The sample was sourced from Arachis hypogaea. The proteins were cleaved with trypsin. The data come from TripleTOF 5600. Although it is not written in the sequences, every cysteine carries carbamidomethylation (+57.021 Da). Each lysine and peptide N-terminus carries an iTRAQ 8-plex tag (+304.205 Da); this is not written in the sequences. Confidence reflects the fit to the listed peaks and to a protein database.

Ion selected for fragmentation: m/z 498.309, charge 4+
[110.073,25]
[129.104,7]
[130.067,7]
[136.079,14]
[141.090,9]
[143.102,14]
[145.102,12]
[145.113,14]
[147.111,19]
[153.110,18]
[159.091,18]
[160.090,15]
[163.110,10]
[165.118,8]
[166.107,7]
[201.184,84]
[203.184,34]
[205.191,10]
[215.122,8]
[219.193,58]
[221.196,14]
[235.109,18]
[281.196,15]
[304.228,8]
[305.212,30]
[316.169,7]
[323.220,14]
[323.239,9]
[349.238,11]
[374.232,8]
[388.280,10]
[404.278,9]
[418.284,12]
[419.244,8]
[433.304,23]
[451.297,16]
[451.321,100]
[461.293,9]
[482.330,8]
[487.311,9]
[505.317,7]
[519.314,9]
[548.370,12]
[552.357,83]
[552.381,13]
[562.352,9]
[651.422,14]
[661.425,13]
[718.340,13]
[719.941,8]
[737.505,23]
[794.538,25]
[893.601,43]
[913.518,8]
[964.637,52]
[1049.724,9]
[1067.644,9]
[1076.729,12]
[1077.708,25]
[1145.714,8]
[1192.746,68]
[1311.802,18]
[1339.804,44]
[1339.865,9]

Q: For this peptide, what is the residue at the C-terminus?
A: Lysine, K.

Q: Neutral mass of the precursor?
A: 1989.207 Da. Working: subtract the proton mass 1.00728 from the m/z, then multiply by 4.

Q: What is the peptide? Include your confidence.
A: {"KGVAIN(deam)FVTK": 0.99}

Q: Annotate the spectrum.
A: 451.321 is y1; 552.357 is y2; 651.422 is y3; 913.518 is y5; 737.505 is b1; 794.538 is b2; 893.601 is b3; 964.637 is b4; 1077.708 is b5; 1192.746 is b6; 1339.804 is b7; 719.941 is b8^2; 433.304 is y1-H2O; 1049.724 is a5; 305.212 is cleaved tag

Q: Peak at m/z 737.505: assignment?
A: The ion at m/z 737.505 is b1, corresponding to the first residue (K), charge 1+.

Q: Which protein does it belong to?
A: RNA helicase (Ahy_A07g036260, A0A445CFQ1), residues 800 to 809 (shared; other genes: 3).